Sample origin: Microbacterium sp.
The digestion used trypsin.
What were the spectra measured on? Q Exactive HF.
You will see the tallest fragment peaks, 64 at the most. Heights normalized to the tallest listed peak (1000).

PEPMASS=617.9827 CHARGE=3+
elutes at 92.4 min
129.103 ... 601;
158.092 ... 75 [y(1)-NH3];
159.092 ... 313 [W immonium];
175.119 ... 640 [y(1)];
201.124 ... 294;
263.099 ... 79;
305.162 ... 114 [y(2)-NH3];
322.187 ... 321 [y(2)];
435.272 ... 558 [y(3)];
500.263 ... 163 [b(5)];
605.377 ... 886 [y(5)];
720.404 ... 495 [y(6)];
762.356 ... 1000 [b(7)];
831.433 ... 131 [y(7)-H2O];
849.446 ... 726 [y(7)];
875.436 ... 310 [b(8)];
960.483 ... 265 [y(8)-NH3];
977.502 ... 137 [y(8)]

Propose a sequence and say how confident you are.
{"KAGGWFDIQEDGILFR": "99%"}

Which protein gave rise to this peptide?
UDP-N-acetylglucosamine 1-carboxyvinyltransferase (murA, A0ACD4B1I0, Microbacterium maritypicum), residues 291 to 306.

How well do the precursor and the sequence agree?
Expected m/z 617.9845; deviation -2.8 ppm.